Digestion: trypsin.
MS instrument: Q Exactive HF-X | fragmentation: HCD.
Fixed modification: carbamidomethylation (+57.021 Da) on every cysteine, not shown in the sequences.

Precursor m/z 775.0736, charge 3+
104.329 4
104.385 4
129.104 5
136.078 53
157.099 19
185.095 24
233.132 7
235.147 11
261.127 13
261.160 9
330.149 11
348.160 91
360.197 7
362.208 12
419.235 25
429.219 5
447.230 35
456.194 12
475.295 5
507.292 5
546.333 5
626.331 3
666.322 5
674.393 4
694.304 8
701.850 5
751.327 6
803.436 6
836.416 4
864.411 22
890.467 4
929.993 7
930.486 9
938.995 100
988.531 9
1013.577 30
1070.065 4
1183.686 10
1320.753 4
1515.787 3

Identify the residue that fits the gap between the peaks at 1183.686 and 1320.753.
Spacing 137.067 -> histidine (H), residue mass 137.059.

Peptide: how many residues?
It contains 21 residues.

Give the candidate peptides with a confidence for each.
{"SPYVPGWDTHGLPIEQALTNK": "almost certain, 99%"}

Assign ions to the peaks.
129.10 = y_1-H2O, 136.08 = imm Y, 157.10 = a_2, 185.10 = b_2, 233.13 = internal PY-CO, 261.13 = internal PY, 261.16 = y_2, 330.15 = b_3-H2O, 348.16 = b_3, 360.20 = internal PYV, 362.21 = y_3, 419.24 = a_4, 429.22 = b_4-H2O, 447.23 = b_4, 456.19 = internal PGWD, 475.30 = y_4, 507.29 = y_9²⁺, 546.33 = y_5, 674.39 = y_6, 694.30 = internal PGWDTH, 803.44 = y_7, 890.47 = y_16²⁺, 929.99 = y_17-H2O²⁺, 930.49 = y_17-NH3²⁺, 939.00 = y_17²⁺, 988.53 = y_18²⁺, 1013.58 = y_9, 1070.07 = y_19²⁺, 1183.69 = y_11, 1320.75 = y_12

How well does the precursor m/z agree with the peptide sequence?
Error in ppm: +14.8 (calculated m/z 775.0621).

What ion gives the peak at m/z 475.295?
At m/z 475.295 the ion is y_4, which denotes the last 4 residues (LTNK), charge 1+.

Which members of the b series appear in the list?
b2, b3 and b4.